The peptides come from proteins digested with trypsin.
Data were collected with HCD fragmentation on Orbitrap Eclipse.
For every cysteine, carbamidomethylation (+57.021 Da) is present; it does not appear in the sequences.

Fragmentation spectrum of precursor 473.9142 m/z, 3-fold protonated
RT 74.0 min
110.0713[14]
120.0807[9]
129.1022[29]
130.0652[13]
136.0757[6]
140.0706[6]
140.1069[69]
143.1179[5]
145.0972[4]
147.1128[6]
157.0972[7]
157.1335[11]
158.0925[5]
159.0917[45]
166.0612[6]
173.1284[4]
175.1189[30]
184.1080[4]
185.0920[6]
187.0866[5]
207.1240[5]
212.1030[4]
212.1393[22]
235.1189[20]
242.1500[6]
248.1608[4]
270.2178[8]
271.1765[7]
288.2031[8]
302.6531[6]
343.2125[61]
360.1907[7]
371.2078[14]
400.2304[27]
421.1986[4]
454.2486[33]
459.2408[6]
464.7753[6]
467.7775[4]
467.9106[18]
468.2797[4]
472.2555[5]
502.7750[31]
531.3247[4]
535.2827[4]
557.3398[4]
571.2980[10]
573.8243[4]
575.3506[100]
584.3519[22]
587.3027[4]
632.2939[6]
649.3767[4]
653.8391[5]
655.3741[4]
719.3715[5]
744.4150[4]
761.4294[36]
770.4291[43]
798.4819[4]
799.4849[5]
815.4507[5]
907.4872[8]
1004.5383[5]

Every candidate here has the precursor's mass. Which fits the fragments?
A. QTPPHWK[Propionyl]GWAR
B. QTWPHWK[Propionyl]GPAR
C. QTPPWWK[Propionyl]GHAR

QTWPHWK[Propionyl]GPAR (B). Totals of matched b and y ions: 1 for A, 9 for B and 1 for C.

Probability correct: 90%
Ion assignments: 343.21 -> y3 | 159.09 -> immonium W | 770.43 -> y6 | 454.25 -> y7++ | 502.78 -> y8++ | 175.12 -> y1 | 400.23 -> y4 | 584.35 -> y5 | 235.12 -> internal PH | 467.91 -> p-H2O+++ | 371.21 -> internal WK[Propionyl] | 110.07 -> immonium H | 907.49 -> y7 | 242.15 -> internal K[Propionyl]G | 632.29 -> b5-H2O | 207.12 -> internal PH-CO | 1004.54 -> y8 | 158.09 -> y1-NH3 | 212.10 -> b2-H2O | 421.20 -> internal WPH | 587.30 -> y9-NH3++